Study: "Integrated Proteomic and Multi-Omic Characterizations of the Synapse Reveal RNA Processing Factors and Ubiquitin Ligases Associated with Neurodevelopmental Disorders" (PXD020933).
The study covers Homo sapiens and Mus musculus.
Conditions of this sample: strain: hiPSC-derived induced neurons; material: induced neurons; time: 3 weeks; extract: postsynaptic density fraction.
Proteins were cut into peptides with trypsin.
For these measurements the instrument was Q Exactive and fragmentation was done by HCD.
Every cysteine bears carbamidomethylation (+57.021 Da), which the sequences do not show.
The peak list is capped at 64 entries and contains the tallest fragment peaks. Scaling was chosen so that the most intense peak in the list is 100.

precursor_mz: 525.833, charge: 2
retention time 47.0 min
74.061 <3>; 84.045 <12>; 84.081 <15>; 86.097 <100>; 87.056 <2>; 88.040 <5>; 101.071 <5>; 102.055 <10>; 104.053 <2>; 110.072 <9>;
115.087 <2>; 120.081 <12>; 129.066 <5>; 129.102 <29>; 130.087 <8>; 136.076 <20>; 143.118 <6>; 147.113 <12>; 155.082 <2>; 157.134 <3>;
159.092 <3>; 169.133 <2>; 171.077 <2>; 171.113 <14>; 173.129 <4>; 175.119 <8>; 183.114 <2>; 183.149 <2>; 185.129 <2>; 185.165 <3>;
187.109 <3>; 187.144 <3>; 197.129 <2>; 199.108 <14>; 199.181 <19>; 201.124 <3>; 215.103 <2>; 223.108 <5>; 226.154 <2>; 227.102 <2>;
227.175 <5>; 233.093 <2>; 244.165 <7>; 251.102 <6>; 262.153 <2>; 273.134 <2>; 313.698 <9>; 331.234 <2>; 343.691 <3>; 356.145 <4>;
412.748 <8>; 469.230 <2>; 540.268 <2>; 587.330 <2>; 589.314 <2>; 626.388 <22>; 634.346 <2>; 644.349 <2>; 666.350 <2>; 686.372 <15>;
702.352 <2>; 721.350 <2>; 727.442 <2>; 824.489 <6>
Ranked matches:
1. ILPTPPATLK | 90%
Mods: none
Formula: C50H87N11O13
Matched intensity: 56%
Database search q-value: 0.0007
Source protein: Inositol hexakisphosphate and diphosphoinositol-pentakisphosphate kinase 2 (PPIP5K2, O43314)
Neutral mass: 1049.651 Da
Residues whose order the peaks leave open: P5-L9
Fragment matches:
74.061: Imm-T
84.081: Imm-K-NH3
86.097: Imm-L/I
129.102: y1-H2O
130.087: y1-NH3
147.113: y1
171.113: int(PT-CO)
199.108: int(PT)
199.181: a2
227.175: b2
313.698: y6++
412.748: y8++
626.388: y6
727.442: y7
824.489: y8